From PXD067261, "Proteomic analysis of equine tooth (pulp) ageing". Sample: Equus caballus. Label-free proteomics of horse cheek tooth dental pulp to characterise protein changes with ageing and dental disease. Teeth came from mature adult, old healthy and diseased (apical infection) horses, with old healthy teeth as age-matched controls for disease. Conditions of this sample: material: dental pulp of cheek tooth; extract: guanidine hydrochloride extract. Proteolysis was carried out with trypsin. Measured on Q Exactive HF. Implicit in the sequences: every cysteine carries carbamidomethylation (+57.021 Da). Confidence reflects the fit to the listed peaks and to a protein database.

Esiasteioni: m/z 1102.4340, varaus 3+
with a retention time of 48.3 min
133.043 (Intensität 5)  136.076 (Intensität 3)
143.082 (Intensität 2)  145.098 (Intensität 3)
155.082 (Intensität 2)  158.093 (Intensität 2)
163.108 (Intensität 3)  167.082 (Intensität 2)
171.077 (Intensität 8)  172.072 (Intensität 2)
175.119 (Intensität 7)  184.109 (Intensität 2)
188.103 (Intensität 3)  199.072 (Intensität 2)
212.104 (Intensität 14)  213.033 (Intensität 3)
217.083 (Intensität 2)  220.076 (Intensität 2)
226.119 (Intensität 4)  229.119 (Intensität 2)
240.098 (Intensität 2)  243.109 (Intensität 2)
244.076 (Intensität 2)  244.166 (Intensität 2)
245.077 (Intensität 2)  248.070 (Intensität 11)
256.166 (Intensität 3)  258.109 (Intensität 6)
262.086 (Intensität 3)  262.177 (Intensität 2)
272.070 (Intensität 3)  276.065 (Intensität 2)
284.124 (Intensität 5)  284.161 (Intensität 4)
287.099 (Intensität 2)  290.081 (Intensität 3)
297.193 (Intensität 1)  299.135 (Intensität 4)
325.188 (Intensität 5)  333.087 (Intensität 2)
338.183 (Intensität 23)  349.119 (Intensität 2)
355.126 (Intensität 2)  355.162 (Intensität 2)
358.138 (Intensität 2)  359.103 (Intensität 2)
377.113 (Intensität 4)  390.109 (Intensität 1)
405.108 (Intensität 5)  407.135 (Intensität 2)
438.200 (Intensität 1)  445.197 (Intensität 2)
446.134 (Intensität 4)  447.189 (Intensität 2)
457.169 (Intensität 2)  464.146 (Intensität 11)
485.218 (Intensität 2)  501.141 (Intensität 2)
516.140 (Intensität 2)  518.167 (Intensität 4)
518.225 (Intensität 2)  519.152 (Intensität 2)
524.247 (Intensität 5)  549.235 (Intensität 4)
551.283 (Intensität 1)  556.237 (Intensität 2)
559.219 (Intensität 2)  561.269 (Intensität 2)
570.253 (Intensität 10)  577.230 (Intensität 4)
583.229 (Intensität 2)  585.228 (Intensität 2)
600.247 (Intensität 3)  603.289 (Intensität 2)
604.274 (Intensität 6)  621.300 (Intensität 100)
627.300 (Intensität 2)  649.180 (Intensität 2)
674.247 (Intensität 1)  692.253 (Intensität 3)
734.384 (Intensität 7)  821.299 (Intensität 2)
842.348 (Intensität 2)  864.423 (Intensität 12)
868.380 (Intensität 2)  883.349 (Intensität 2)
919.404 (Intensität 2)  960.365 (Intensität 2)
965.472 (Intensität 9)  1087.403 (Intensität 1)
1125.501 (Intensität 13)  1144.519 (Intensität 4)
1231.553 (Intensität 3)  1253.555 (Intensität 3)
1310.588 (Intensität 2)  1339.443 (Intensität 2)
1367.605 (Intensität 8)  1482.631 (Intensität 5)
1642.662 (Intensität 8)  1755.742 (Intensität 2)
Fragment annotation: no ion series assigned
Potential peptides: none found
Neutral mass: 3304.280 Da